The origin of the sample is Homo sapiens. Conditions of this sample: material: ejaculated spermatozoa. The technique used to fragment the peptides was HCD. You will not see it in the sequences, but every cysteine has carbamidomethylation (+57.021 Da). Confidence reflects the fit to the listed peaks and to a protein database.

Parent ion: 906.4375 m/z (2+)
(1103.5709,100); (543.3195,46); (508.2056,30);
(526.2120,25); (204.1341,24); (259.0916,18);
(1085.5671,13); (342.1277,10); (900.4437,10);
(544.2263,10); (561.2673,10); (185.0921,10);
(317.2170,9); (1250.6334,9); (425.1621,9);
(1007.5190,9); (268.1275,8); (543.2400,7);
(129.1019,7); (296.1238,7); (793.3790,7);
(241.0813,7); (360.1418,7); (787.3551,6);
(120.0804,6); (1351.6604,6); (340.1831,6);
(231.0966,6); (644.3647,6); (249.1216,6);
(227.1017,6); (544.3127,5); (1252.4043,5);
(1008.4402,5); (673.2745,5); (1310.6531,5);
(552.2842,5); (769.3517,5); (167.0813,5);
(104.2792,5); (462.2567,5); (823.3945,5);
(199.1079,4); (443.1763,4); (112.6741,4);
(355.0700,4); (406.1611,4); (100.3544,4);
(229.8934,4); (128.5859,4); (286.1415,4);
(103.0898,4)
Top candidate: EETTTFPTGGFTPEIGK (confidence 99%)
PTMs: none; Chemical formula: C81H122N18O29; Monoisotopic mass: 1810.8625 Da; Precursor mass error: -1.1 ppm; Intensity explained: 60%; Bonds covered: 8 of 16; Protein match: Sperm equatorial segment protein 1 (SPESP1, Q6UW49); Position in protein: 96-112; Taxon: Homo sapiens; Neutral mass: 1810.860 Da
Annotation:
204.1341  y2+
317.2170  y3+
543.3195  y5+
644.3647  y6+
1103.5709  y11+
552.2842  y11++
1250.6334  y12+
259.0916  b2+
360.1418  b3+
129.1019  y1-H2O+
1085.5671  y11-H2O+
241.0813  b2-H2O+
342.1277  b3-H2O+
443.1763  b4-H2O+
544.2263  b5-H2O+
231.0966  a2+
199.1079  int PT
227.1017  int PE
249.1216  int TF
340.1831  int PEI
561.2673  int PTGGFT
120.0804  immonium F